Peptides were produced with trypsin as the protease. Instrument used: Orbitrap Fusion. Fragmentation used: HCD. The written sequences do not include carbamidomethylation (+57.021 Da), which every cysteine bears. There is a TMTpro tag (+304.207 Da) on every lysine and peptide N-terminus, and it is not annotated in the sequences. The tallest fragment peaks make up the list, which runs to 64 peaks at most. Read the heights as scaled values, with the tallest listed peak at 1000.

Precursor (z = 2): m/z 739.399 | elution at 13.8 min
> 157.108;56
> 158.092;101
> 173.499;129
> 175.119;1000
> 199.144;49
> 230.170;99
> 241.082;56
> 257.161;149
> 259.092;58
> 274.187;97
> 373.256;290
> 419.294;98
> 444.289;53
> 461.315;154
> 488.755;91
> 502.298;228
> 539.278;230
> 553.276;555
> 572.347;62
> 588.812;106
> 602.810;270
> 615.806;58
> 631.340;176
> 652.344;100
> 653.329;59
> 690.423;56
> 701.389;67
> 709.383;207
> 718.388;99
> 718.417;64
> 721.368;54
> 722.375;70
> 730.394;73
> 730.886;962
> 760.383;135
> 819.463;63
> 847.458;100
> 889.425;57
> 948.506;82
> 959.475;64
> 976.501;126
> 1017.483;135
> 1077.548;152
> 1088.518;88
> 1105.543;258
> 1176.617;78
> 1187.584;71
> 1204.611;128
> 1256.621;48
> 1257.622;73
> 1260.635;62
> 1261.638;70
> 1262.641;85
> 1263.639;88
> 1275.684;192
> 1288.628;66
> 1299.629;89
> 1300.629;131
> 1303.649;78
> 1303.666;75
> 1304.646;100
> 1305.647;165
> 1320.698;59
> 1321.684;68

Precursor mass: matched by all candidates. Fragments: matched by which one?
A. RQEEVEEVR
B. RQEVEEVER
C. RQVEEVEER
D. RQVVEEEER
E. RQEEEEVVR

E fits best. Matched b and y ion counts: 13 for A, 8 for B, 6 for C, 6 for D and 18 for E.

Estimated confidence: 99%
Ions assigned: 157.108 = y1-H2O | 158.092 = y1-NH3 | 175.119 = y1 | 199.144 = int. VV | 241.082 = int. EE-H2O | 257.161 = y2-NH3 | 259.092 = int. EE | 274.187 = y2 | 373.256 = y3 | 461.315 = b1 | 488.755 = b5^2+ | 502.298 = y4 | 553.276 = b6^2+ | 572.347 = b2-NH3 | 602.810 = b7^2+ | 631.340 = y5 | 652.344 = b8^2+ | 690.423 = a3 | 701.389 = b3-NH3 | 718.417 = b3 | 730.394 = precursor-H2O^2+ | 730.886 = precursor-NH3^2+ | 760.383 = y6 | 819.463 = a4 | 847.458 = b4 | 889.425 = y7 | 948.506 = a5 | 959.475 = b5-NH3 | 976.501 = b5 | 1017.483 = y8 | 1077.548 = a6 | 1088.518 = b6-NH3 | 1105.543 = b6 | 1176.617 = a7 | 1187.584 = b7-NH3 | 1204.611 = b7